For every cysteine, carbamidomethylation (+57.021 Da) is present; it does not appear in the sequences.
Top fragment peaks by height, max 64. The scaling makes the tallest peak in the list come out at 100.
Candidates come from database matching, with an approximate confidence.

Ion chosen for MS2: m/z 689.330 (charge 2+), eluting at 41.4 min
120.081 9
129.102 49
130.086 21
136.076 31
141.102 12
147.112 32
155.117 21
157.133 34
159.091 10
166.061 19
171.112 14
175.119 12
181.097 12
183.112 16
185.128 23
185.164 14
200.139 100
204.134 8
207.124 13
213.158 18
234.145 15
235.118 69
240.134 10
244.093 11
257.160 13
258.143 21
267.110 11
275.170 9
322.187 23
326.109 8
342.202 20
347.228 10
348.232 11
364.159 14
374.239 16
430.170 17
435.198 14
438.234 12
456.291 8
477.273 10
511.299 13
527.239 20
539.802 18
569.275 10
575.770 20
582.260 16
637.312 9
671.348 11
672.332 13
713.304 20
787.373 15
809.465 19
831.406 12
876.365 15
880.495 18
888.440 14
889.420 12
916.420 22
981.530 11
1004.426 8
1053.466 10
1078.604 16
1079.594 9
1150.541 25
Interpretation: NIPHEAFMYQK (confidence 0.99)
Formula: C63H92N16O17S
Matched intensity: 41%
Backbone bonds with an ion: 8 of 10
Species: Mus musculus
Measured neutral mass: 1376.645 Da
Peak annotations: 120.081 -> imm F | 129.102 -> y1-H2O | 130.086 -> y1-NH3 | 136.076 -> imm Y | 147.112 -> y1 | 200.139 -> a2 | 257.160 -> y2-H2O | 258.143 -> y2-NH3 | 275.170 -> y2 | 364.159 -> int PHE | 435.198 -> int PHEA | 438.234 -> y3 | 527.239 -> y8²⁺ | 569.275 -> y4 | 575.770 -> y9²⁺ | 713.304 -> int PHEAFM | 787.373 -> y6 | 916.420 -> y7 | 1053.466 -> y8 | 1150.541 -> y9

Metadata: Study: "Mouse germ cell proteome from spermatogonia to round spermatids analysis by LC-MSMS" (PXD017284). The sample was sourced from Mus musculus. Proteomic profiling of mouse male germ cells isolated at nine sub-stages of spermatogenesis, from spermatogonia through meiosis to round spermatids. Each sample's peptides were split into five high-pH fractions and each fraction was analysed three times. Recorded for this sample: material: male germ cells; fraction: fraction 3. Digestion of the proteins employed trypsin. These are HCD spectra acquired on Q Exactive HF.